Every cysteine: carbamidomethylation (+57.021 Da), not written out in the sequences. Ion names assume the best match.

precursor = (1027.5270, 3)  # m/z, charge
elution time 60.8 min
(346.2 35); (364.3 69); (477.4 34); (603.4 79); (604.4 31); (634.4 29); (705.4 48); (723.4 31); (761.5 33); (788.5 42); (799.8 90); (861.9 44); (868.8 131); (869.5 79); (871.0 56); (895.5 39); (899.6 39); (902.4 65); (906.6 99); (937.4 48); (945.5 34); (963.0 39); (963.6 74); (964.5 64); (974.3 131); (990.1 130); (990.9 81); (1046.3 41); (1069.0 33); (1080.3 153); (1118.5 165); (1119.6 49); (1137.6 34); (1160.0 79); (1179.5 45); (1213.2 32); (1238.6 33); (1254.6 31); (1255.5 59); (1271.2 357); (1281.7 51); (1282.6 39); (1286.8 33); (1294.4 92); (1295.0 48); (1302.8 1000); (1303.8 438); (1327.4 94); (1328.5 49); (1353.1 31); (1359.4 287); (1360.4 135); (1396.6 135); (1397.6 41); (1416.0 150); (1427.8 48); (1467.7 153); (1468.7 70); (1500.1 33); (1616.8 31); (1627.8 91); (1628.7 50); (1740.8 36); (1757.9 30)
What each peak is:
- 761.5: y7
- 1427.8: y14
- 799.8: y16 2+ +VA
- 945.5: y18 2+ +YE
- 974.3: y19 2+ +G
- 1080.3: y21 2+ +PD
- 1302.8: y25 2+
- 868.8: y25 3+
- 1359.4: y26 2+ +L
- 906.6: y26 3+
- 1416.0: y27 2+ +I
- 990.1: y28 3+ +H
- 364.3: b3 +IHI
- 477.4: b4 +L
- 1294.4: y25-NH3 2+
- 346.2: b3-H2O
Sequence: IHILPSM[Oxidation]NPDGYEVAAAQGPNKPGYLVGR (35%)
Observed mass: 3079.559 Da

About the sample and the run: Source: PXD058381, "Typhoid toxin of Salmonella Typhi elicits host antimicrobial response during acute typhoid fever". Sample from Homo sapiens. The sample: material: blood plasma, immunodepleted of 14 abundant proteins. The protein sample was treated with trypsin for digestion. Fragmentation: CID; instrument: LTQ Orbitrap Elite. MS2 resolution: low (0.5 m/z tolerance).